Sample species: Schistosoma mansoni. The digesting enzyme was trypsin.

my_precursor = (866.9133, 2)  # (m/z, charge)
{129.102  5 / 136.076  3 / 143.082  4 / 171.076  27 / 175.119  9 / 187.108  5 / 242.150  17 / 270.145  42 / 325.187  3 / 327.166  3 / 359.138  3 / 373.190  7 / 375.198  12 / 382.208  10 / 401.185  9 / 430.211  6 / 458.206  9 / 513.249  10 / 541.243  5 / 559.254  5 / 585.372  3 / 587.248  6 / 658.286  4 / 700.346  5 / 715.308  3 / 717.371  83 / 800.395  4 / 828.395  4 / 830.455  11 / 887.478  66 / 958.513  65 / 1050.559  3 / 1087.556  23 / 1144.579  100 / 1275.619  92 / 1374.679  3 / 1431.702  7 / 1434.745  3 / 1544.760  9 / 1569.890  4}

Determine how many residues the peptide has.
18 residues in total.

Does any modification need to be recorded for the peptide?
Yes. To report: oxidation on M2 and oxidation on M15.

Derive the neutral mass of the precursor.
M = (m/z − 1.00728) × 2 = 1731.812 Da.

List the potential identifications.
GM(ox)PGVMGEAGLPGAM(ox)GLR
Chance of being right: 95%

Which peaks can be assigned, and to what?
| m/z | ion |
|---|---|
| 175.12 | y1 |
| 242.15 | internal AGL |
| 325.19 | internal GLPG |
| 359.14 | b4 |
| 401.19 | internal M(ox)PGV |
| 430.21 | a5 |
| 458.21 | b5 |
| 700.35 | y7-NH3 |
| 717.37 | y7 |
| 830.46 | y8 |
| 887.48 | y9 |
| 958.51 | y10 |
| 1087.56 | y11 |
| 1144.58 | y12 |
| 1275.62 | y13 |
| 1374.68 | y14 |
| 1431.70 | y15 |

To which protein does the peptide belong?
Putative collagen alpha-1(V) chain (A0A3Q0KS63), residues 247 to 264.

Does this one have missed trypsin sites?
No.

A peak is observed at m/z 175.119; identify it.
The ion observed at m/z 175.119 is y1. It represents the last residue (R), charge 1+.